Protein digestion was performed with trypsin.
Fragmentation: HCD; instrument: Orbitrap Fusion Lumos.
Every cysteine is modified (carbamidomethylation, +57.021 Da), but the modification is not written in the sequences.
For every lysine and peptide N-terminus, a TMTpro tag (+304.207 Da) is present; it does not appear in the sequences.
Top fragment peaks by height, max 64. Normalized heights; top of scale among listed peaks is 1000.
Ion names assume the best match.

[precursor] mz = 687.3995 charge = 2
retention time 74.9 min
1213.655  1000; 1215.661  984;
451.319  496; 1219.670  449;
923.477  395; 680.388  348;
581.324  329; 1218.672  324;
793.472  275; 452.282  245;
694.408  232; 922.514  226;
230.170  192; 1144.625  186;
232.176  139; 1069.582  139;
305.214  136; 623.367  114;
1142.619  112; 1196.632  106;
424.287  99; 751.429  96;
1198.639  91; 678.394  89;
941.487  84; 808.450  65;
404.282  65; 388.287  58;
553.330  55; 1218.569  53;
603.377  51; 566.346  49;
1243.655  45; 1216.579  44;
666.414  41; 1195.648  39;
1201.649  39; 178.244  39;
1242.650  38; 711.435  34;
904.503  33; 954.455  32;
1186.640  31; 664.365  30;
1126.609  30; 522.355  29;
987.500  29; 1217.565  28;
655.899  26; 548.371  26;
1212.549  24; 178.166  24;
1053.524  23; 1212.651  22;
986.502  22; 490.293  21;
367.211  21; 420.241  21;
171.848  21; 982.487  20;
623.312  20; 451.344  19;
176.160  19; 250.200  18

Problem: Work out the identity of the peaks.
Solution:
451.319 y1 +K
566.346 y2 +D
623.367 y3 +G
680.388 y4 +G
793.472 y5 +L
922.514 y6 +E
452.282 b1 +F
581.324 b2 +E
694.408 b3 +L
751.429 b4 +G
808.450 b5 +G
923.477 b6 +D
904.503 y6-H2O
424.287 a1
553.330 a2
666.414 a3
678.394 p-H2O++
305.214 intact tag

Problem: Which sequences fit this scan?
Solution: FELGGDK (99%)

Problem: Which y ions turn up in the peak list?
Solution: y1, y2, y3, y4, y5 and y6.